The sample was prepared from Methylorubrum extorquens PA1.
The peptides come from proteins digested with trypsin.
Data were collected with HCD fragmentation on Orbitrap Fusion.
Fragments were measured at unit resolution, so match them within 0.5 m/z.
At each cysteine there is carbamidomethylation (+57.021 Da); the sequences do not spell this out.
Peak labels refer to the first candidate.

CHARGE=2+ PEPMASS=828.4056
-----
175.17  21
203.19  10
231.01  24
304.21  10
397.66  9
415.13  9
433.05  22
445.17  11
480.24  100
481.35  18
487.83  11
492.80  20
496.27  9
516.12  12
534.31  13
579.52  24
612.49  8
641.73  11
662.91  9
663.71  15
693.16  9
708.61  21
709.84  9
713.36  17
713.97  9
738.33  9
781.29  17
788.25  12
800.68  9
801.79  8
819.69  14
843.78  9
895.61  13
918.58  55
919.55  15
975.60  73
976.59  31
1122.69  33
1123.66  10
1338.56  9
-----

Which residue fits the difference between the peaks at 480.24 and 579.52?
Measured gap 99.28 versus residue mass 99.07: a match to valine (V).

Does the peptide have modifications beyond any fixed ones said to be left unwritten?
Nope.

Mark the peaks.
175.17 -> y1+; 203.19 -> a2+; 231.01 -> b2+; 415.13 -> b4-H2O+; 433.05 -> b4+; 480.24 -> y4+; 481.35 -> y4+ 13C; 516.12 -> b5-H2O+; 534.31 -> b5+; 579.52 -> y5+; 612.49 -> y11++; 708.61 -> y6+; 713.36 -> y13++; 738.33 -> b7+; 819.69 -> prec-H2O++; 918.58 -> y8+; 919.55 -> y8+ 13C; 975.60 -> y9+; 976.59 -> y9+ 13C; 1122.69 -> y10+; 1123.66 -> y10+ 13C; 1338.56 -> y12+

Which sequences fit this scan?
TESDTFGPIEVPAHR
Chance of being right: 0.99

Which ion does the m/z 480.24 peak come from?
What appears at m/z 480.24 is y4+, namely the last 4 residues (PAHR), charge 1+.